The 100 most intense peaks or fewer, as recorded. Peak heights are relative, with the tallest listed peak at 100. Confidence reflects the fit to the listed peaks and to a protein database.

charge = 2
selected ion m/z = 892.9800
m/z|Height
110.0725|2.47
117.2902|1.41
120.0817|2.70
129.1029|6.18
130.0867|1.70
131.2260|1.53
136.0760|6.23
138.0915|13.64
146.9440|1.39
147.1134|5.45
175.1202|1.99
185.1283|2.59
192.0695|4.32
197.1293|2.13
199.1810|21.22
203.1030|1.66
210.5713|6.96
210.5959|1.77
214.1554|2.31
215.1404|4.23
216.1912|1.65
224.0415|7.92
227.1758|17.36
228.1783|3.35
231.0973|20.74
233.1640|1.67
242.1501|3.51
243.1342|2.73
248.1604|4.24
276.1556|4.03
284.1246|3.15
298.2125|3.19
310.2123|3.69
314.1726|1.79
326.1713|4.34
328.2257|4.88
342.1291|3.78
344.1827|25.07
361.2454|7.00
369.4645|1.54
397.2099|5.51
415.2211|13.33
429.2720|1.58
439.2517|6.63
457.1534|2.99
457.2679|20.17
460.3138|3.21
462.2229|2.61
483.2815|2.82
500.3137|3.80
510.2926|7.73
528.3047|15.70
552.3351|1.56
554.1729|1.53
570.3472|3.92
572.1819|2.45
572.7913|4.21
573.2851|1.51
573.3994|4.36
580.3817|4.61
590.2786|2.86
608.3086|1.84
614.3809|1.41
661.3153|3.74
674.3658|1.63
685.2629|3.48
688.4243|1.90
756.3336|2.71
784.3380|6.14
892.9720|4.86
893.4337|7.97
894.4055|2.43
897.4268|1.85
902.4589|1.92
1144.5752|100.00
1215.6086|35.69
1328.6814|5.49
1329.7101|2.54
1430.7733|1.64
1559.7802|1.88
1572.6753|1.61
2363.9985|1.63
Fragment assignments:
y1: 147.1134
y2: 248.1604
y3: 361.2454
y4: 460.3138
y5: 573.3994
y6: 688.4243
y10: 1144.5752
y10++: 572.7913
y11: 1215.6086
y11++: 608.3086
y12: 1328.6814
b2: 227.1758
b3: 328.2257
b4: 457.2679
b5: 570.3472
y1-H2O: 129.1029
y1-NH3: 130.0867
b3-H2O: 310.2123
b4-H2O: 439.2517
b5-H2O: 552.3351
a2: 199.1810
a4: 429.2720
int LA: 185.1283
int IT-H2O: 197.1293
int TE-CO: 203.1030
int IT: 215.1404
int TE: 231.0973
int EL: 243.1342
int ELA: 314.1726
int ITE-H2O: 326.1713
int PED: 342.1291
int ITE: 344.1827
int TELA: 415.2211
int PEDDD: 572.1819
b2 iso1: 228.1783
Proposed peptide: IITELAPEDDDLVLTK
ID confidence: near certain
Elemental formula: C79H133N17O29
Matched intensity: 67%
Bond coverage: 11 of 15

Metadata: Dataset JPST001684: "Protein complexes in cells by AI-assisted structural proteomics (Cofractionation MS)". Sample: Bacillus subtilis subsp. subtilis str. 168. Experimental condition: strain: 168. enzyme=trypsin. Analysis was carried out on Q Exactive.